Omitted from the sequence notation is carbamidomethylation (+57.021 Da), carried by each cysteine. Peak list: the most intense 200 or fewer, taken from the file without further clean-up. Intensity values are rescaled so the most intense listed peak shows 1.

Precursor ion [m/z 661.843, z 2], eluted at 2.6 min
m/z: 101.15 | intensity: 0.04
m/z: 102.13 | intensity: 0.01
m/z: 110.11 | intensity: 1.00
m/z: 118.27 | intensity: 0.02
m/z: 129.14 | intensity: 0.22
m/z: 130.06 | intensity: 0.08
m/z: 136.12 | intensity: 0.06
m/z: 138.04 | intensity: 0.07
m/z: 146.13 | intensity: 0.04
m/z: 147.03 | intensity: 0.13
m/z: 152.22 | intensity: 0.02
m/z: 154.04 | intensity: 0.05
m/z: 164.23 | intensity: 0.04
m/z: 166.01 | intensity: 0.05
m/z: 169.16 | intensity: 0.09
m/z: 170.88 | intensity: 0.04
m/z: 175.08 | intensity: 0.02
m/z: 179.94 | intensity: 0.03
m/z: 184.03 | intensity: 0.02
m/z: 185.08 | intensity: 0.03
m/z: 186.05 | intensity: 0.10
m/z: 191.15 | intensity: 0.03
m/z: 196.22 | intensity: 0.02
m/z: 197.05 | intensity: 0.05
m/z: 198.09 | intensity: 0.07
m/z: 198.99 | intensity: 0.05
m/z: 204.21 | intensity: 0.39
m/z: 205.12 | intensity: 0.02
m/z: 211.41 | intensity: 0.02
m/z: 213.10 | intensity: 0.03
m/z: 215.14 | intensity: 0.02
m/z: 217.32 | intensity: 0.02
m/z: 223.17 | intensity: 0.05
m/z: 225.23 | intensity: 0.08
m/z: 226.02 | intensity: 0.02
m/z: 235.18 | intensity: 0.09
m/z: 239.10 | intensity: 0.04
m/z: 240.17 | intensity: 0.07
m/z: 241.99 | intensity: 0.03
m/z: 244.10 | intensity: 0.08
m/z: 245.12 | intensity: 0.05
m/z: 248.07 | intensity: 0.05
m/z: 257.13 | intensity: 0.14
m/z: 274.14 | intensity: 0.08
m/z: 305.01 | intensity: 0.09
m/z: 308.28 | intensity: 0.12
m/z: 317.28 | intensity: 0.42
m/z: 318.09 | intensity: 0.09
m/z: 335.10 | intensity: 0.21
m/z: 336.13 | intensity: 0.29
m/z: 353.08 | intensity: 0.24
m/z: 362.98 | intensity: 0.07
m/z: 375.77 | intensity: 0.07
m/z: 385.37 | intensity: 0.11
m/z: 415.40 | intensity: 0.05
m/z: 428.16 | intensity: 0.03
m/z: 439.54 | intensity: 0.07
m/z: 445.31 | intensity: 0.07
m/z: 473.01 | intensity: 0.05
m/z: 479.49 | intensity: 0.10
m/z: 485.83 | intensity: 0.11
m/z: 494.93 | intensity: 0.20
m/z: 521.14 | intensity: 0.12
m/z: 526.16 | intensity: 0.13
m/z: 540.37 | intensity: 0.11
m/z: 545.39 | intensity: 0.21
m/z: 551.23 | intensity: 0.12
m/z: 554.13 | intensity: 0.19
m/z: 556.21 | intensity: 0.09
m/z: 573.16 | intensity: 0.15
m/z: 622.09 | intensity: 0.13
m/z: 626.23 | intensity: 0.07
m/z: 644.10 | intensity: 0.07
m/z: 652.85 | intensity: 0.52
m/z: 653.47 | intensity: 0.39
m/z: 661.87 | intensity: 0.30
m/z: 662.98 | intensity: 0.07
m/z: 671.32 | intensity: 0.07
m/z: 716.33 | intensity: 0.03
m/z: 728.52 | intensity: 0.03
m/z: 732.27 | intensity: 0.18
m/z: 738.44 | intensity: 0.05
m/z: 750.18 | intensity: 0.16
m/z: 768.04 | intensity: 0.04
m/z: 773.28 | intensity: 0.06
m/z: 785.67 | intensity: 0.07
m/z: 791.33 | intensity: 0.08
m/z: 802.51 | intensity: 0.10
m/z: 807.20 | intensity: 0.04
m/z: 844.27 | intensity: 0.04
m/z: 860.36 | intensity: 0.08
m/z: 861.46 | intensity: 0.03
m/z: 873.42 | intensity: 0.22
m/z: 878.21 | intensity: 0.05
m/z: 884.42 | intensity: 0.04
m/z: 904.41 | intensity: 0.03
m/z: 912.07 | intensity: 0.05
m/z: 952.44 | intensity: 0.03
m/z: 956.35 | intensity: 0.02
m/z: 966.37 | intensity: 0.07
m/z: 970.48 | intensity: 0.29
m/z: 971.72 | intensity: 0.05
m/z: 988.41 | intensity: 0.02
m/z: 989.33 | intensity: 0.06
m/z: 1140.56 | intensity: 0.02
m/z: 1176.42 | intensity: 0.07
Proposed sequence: QSHPATQQQLGK [99%]
PTMs: none
Matched intensity: 54%
Bond coverage: 10 of 11
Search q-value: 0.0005
Annotation:
- a1, 101.15
- imm H, 110.11
- y1-H2O, 129.14
- y1, 147.03
- y2-H2O, 186.05
- b2-H2O, 198.09
- y2, 204.21
- y3, 317.28
- b3-H2O, 335.10
- b3-NH3, 336.13
- b3, 353.08
- y4, 445.31
- y9++, 485.83
- b5, 521.14
- y10-H2O++, 545.39
- y10++, 554.13
- y5-NH3, 556.21
- y5, 573.16
- b6, 622.09
- parent-H2O++, 652.85
- b7-H2O, 732.27
- b7, 750.18
- y7, 802.51
- b8-H2O, 860.36
- y8, 873.42
- b8, 878.21
- y9-H2O, 952.44
- y9, 970.48
- b9-H2O, 988.41
- b9-NH3, 989.33

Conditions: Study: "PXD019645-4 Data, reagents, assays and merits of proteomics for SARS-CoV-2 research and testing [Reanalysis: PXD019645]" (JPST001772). The digesting enzyme was trypsin. Measurements were performed with Orbitrap Fusion Lumos as the instrument. Expect fragment mass errors of up to 0.5 m/z.